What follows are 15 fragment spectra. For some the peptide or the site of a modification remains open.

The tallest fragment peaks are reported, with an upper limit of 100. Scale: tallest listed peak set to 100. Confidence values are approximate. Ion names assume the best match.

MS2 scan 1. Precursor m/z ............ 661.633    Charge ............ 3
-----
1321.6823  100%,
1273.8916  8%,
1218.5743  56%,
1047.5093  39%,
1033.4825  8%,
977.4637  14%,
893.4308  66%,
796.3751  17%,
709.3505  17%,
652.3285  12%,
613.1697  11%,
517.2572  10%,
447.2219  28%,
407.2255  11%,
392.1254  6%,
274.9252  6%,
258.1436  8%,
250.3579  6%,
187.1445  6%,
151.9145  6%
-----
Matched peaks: 407.2255 (y3 +PYK) | 652.3285 (y6 +GTS) | 709.3505 (y7 +G) | 796.3751 (y8 +S) | 893.4308 (y9 +P) | 447.2219 (y9^2) | 392.1254 (b4)
Sequence: SGC[Carbamidomethyl]STGNLQANPSGGTSPYK
Reliability: good, 90%
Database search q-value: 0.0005 | Cleavage: one end was not made by the enzyme

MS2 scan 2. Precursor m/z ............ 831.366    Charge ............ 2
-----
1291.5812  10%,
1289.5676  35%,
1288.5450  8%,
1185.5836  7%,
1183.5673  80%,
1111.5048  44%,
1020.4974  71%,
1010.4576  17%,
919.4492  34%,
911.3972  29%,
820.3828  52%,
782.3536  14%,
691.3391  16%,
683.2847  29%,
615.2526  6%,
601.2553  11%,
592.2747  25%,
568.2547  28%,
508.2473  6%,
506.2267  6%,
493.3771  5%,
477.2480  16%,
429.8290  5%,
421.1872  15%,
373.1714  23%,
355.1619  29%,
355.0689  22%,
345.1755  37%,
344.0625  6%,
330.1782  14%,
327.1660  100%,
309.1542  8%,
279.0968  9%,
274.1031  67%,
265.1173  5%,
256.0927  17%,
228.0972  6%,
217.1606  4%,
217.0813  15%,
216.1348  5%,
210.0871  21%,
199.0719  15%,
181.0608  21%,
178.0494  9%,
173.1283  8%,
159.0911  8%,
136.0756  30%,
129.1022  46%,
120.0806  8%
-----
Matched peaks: 421.1872 (y4) | 568.2547 (y5 +F) | 683.2847 (y6 +D) | 782.3536 (y7 +V) | 911.3972 (y8 +E) | 1010.4576 (y9 +V) | 1288.5450 (y11 +YN[Deamidated]) | 217.0813 (b2 +ES) | 274.1031 (b3 +G) | 373.1714 (b4 +V) | 129.1022 (y1-H2O) | 199.0719 (b2-H2O) | 256.0927 (b3-H2O) | 355.1619 (b4-H2O) | 345.1755 (a4) | 120.0806 (immonium F) | 136.0756 (immonium Y)
Sequence: ESGVYN[Deamidated]VEVDFGGC[Carbamidomethyl]K picked at isotope +1
Reliability: good, 90%

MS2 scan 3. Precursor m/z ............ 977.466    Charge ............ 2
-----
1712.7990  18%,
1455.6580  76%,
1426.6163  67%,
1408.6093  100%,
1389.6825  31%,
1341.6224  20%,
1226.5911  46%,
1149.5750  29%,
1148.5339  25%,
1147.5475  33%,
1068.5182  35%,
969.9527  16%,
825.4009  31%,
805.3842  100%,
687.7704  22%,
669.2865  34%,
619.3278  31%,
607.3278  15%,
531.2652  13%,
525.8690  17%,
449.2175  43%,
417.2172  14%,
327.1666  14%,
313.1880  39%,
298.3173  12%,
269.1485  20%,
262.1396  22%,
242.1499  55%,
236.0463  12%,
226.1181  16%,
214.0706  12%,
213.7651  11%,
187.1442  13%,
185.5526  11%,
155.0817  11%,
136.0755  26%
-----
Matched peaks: 417.2172 (y4) | 531.2652 (y5 +N) | 825.4009 (y7 +FF) | 1068.5182 (y10 +GSV) | 1226.5911 (y12 +GT) | 1341.6224 (y13 +N[Deamidated]) | 1455.6580 (y14 +N) | 1712.7990 (y16 +AW) | 242.1499 (b2 +IQ) | 313.1880 (b3 +A)
Sequence: IQAWNN[Deamidated]GTGSVFFNGANR
Reliability: firm, 99%
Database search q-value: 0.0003

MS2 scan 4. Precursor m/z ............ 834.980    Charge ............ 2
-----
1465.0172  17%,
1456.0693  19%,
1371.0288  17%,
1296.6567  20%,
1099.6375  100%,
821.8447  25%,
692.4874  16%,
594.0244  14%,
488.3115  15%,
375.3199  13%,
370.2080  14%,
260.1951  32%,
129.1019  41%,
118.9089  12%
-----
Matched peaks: 260.1951 (y2 +IK) | 488.3115 (y4 +N[Deamidated]I) | 1099.6375 (y10) | 1296.6567 (b13) | 129.1019 (y1-H2O) | 370.2080 (internal GPSK)
Sequence: VTGPSKPSSVIQN[Deamidated]IIK
Reliability: fair, 75%
Could also be: VTGPSKPSSVIQ[Deamidated]NIIK - speculative, 5%
The doubt is over which residue is modified.

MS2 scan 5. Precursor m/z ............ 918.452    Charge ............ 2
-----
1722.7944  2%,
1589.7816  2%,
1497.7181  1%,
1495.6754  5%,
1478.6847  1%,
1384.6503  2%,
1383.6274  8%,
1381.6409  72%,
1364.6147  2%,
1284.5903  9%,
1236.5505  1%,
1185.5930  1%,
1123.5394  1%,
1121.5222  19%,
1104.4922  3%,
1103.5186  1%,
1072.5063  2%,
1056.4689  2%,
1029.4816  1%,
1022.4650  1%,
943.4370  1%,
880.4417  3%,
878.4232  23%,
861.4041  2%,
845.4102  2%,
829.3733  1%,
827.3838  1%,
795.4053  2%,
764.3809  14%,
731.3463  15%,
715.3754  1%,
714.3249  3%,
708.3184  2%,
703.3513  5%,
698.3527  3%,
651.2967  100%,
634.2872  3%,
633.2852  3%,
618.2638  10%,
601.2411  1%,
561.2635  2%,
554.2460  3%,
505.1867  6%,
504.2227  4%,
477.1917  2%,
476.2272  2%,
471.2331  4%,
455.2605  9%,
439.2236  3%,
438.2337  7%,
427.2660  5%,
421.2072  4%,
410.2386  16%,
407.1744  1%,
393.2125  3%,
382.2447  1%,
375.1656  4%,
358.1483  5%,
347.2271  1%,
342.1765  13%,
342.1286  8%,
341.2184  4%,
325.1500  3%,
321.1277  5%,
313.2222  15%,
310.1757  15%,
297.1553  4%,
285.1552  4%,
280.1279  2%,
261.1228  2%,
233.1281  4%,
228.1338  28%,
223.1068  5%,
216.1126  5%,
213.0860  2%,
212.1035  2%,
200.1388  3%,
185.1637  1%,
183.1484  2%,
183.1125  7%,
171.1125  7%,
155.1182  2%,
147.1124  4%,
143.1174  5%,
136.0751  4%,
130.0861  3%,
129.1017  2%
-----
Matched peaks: none made
Sequence: no reliable match

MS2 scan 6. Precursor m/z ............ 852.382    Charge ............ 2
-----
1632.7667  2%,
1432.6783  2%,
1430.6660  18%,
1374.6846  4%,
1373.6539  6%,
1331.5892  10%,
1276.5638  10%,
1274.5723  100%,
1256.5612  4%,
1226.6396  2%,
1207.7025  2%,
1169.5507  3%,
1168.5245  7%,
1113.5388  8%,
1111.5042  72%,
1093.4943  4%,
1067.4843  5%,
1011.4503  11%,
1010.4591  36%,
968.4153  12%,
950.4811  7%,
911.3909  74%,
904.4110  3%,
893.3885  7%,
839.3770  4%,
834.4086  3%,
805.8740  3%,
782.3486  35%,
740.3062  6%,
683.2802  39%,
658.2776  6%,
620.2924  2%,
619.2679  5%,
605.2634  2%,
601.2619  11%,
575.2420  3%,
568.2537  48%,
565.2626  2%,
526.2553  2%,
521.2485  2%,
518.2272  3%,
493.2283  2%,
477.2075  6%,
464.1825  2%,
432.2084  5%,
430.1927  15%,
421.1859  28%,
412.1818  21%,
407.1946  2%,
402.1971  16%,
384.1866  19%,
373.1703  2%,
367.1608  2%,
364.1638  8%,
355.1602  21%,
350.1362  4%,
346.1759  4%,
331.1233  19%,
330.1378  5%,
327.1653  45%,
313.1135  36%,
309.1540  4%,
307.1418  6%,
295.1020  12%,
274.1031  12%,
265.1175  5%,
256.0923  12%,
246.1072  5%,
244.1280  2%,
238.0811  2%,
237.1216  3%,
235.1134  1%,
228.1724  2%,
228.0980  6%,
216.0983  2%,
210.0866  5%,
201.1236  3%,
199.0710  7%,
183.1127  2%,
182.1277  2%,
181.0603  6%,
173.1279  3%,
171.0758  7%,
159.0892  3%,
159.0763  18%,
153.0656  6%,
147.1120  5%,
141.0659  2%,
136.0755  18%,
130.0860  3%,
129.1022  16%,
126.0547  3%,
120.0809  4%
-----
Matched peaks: 147.1120 (y1 +K) | 307.1418 (y2 +C[Carbamidomethyl]) | 364.1638 (y3 +G) | 421.1859 (y4 +G) | 568.2537 (y5 +F) | 683.2802 (y6 +D) | 782.3486 (y7 +V) | 911.3909 (y8 +E) | 1010.4591 (y9 +V) | 1111.5042 (y10 +T) | 1274.5723 (y11 +Y) | 1430.6660 (y13 +GV) | 274.1031 (b2 +[Carbamidomethyl]-ES) | 331.1233 (b3 +G) | 430.1927 (b4 +V) | 129.1022 (y1-H2O) | 130.0860 (y1-NH3) | 893.3885 (y8-H2O) | 1093.4943 (y10-H2O) | 1256.5612 (y11-H2O) | 256.0923 (b2-H2O) | 313.1135 (b3-H2O) | 412.1818 (b4-H2O) | 575.2420 (b5-H2O) | 904.4110 (b8-H2O) | 159.0763 (a1) | 246.1072 (a2) | 402.1971 (a4) | 173.1279 (internal TV-CO) | 183.1127 (internal TV-H2O) | 201.1236 (internal TV) | 237.1216 (internal YT-CO) | 244.1280 (internal SGV) | 265.1175 (internal YT) | 407.1946 (internal SGVY) | 493.2283 (internal YTVE) | 120.0809 (immonium F) | 136.0755 (immonium Y)
Sequence: [Carbamidomethyl]-ESGVYTVEVDFGGC[Carbamidomethyl]K
Reliability: speculative, 35%
Could also be: E[Carbamidomethyl]SGVYTVEVDFGGC[Carbamidomethyl]K - speculative, 30%
The doubt is over which residue is modified.

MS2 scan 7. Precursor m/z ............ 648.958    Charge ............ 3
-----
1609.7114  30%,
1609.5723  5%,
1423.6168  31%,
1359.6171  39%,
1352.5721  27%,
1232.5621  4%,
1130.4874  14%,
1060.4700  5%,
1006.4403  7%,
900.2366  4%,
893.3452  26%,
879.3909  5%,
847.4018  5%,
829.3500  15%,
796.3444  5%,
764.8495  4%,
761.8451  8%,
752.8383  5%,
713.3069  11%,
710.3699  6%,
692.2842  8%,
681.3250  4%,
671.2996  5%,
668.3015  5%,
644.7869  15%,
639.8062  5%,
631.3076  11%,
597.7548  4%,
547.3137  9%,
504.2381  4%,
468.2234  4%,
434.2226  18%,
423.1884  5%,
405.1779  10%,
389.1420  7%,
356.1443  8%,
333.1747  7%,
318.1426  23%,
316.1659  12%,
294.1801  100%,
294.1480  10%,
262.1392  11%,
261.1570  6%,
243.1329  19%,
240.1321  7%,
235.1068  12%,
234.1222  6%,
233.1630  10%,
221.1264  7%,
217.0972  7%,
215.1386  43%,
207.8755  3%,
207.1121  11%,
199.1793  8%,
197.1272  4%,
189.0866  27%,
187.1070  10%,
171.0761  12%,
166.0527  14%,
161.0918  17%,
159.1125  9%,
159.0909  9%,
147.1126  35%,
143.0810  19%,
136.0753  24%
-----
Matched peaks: 147.1126 (y1 +K) | 294.1480 (y2 +M[Oxidation]) | 893.3452 (y6) | 1006.4403 (y7 +L) | 597.7548 (y9^2 +ST) | 1352.5721 (y11 +GT) | 1423.6168 (y12 +A) | 1609.7114 (y14 +SV) | 189.0866 (b2 +ST) | 423.1884 (b4 +FS) | 761.8451 (b14^2) | 692.2842 (y5-CH4SO) | 829.3500 (y6-CH4SO) | 1359.6171 (y12-CH4SO) | 796.3444 (y14-H2O^2) | 171.0761 (b2-H2O) | 318.1426 (b3-H2O) | 405.1779 (b4-H2O) | 504.2381 (b5-H2O) | 752.8383 (b14-H2O^2) | 161.0918 (a2) | 159.0909 (immonium W)
Sequence: STFSVAGTSTLHDW[Dioxidation]EM[Oxidation]K
Reliability: good, 85%
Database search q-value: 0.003

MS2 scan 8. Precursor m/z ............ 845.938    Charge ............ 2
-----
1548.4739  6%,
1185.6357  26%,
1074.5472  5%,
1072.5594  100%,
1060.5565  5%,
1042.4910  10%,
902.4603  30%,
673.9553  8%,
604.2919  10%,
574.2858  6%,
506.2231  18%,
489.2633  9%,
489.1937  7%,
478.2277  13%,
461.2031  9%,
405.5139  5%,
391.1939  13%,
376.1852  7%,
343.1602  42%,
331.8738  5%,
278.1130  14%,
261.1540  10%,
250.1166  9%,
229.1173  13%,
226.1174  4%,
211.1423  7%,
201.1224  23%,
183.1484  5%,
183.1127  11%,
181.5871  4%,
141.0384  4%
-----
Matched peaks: 261.1540 (y2 +NK) | 376.1852 (y3 +D) | 489.2633 (y4 +L) | 604.2919 (y5 +D) | 902.4603 (y8 +GQL) | 1072.5594 (y10 +GL) | 1185.6357 (y11 +I) | 229.1173 (b2 +N[Deamidated]L) | 343.1602 (b3 +N) | 506.2231 (b4 +Y) | 489.1937 (b4-NH3) | 201.1224 (a2) | 478.2277 (a4) | 250.1166 (internal NY-CO) | 278.1130 (internal NY) | 391.1939 (internal LNY)
Sequence: N[Deamidated]LNYIGLGQLDLDNK
Reliability: good, 95%
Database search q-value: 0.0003

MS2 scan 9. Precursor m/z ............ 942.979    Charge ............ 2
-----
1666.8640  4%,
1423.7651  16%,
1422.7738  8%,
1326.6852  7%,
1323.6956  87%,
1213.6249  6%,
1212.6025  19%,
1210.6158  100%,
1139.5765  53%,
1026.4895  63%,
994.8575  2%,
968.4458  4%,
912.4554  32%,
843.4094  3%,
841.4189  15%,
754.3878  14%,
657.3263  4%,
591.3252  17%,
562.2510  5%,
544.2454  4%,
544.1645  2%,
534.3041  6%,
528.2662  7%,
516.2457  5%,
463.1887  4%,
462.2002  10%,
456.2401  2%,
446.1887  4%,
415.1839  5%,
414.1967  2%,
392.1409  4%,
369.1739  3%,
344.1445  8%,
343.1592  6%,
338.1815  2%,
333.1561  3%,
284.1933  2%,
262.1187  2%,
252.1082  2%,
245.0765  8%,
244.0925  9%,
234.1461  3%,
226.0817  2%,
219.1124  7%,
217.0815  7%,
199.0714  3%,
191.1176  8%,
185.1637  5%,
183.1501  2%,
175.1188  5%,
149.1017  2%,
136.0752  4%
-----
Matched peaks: 175.1188 (y1 +R) | 338.1815 (y2 +Y) | 534.3041 (y4 +PV) | 591.3252 (y5 +G) | 754.3878 (y6 +Y) | 841.4189 (y7 +S) | 912.4554 (y8 +A) | 1026.4895 (y9 +N) | 1139.5765 (y10 +L) | 1210.6158 (y11 +A) | 1323.6956 (y12 +I) | 1422.7738 (y13 +V) | 219.1124 (b2 +AF) | 562.2510 (b5 +N[Deamidated]EV) | 544.2454 (b5-H2O) | 657.3263 (b6-H2O) | 191.1176 (a2) | 217.0815 (internal N[Deamidated]E-CO) | 245.0765 (internal N[Deamidated]E) | 344.1445 (internal N[Deamidated]EV) | 136.0752 (immonium Y)
Sequence: AFN[Deamidated]EVIALNASYGPVYR
Reliability: speculative, 30%

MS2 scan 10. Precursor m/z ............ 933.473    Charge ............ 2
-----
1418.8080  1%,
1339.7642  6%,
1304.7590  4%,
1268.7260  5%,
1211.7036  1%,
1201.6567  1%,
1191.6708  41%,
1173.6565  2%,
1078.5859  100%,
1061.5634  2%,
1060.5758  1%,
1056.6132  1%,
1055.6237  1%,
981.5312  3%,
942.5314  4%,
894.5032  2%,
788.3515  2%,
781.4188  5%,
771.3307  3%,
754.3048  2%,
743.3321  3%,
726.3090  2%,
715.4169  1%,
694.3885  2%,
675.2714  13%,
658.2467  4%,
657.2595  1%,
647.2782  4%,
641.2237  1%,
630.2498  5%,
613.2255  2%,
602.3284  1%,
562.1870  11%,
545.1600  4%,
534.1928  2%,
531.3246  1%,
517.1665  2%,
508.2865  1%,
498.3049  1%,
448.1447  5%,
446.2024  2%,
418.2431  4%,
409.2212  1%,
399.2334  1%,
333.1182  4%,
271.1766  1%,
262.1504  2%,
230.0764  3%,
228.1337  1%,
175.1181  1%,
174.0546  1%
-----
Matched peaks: 175.1181 (y1 +R) | 262.1504 (y2 +S) | 418.2431 (y4 +GV) | 531.3246 (y5 +I) | 694.3885 (y6 +Y) | 781.4188 (y7 +S) | 894.5032 (y8 +L) | 981.5312 (y9 +S) | 1078.5859 (y10 +P) | 1191.6708 (y11 +L) | 1304.7590 (y12 +I) | 1418.8080 (y13 +N) | 230.0764 (b2 +DN) | 448.1447 (b3 +W[Dioxidation]) | 562.1870 (b4 +N) | 675.2714 (b5 +I) | 788.3515 (b6 +L) | 1060.5758 (y10-H2O) | 1061.5634 (y10-NH3) | 1173.6565 (y11-H2O) | 545.1600 (b4-NH3) | 657.2595 (b5-H2O) | 658.2467 (b5-NH3) | 771.3307 (b6-NH3) | 534.1928 (a4) | 647.2782 (a5) | 228.1337 (internal NI) | 333.1182 (internal NW[Dioxidation]) | 446.2024 (internal W[Dioxidation]NI)
Sequence: DNW[Dioxidation]NILPSLSYIGVSR
Reliability: good, 90%
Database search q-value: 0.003

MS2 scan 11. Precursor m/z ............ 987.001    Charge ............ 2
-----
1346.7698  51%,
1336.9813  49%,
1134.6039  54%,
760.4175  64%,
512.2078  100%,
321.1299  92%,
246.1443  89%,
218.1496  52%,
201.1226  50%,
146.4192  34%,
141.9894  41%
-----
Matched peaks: 218.1496 (y2 +AK) | 760.4175 (y8) | 1134.6039 (y11 +FNL) | 1346.7698 (y13 +LV) | 512.2078 (b5) | 201.1226 (y2-NH3)
Sequence: DPNNADLVFNLGVLSAN[Deamidated]AK
Reliability: good, 90%
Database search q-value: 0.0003

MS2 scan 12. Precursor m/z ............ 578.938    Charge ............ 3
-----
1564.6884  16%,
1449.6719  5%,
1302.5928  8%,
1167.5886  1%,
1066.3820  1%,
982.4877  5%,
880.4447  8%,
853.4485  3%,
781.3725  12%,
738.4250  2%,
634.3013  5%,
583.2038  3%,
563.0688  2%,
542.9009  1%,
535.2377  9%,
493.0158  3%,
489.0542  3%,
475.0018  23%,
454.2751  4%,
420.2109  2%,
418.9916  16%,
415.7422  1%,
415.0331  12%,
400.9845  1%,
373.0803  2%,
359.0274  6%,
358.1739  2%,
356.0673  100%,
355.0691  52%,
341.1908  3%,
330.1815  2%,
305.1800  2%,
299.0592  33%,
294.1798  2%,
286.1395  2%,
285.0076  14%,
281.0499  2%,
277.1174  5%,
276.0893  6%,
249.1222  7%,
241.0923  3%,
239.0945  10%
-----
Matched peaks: none made
Sequence: no peptide assigned

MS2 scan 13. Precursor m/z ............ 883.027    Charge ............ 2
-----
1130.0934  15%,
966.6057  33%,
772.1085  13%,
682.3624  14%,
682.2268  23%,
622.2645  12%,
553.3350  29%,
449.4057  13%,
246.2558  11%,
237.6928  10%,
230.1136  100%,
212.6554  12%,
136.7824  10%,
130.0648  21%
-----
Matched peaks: 230.1136 (y2 +PN) | 553.3350 (y5 +PIL) | 966.6057 (y9)
Sequence: VSGTILEVTLAKPILPN
Reliability: tentative, 60%

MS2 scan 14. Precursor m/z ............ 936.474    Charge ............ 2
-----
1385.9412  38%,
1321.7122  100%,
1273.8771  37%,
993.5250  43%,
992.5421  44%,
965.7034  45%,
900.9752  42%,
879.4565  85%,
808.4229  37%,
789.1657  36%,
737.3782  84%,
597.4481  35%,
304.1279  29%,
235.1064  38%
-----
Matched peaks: 737.3782 (y6) | 808.4229 (y7 +A) | 879.4565 (y8 +A) | 992.5421 (y9 +L) | 1321.7122 (y12 +SEI) | 235.1064 (b2 +SF) | 304.1279 (b3-H2O)
Sequence: SFSASASEILAAAIQDYK
Reliability: good, 90%
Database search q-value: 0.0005 | Cleavage: one end was not made by the enzyme

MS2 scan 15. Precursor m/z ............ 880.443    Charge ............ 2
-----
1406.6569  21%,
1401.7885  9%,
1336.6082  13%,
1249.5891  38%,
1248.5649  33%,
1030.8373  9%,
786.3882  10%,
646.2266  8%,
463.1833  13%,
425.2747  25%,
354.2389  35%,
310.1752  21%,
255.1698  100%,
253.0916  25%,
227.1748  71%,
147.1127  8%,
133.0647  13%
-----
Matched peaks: 147.1127 (y1 +K) | 310.1752 (y2 +Y) | 1248.5649 (y10) | 1406.6569 (y12 +AS) | 255.1698 (b2 +[Acetyl]-VL) | 354.2389 (b3 +V) | 425.2747 (b4 +A) | 227.1748 (a2) | 463.1833 (internal PSYD)
Sequence: [Acetyl]-VLVASPSYDEAYLYK
Reliability: good, 85%
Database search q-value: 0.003

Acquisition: The sample analysed here came from Flavobacterium johnsoniae. The digesting enzyme was trypsin. The measurements were made on Q Exactive Plus. Fragment m/z values are singly charged equivalents where a charge could be assigned, and as recorded otherwise.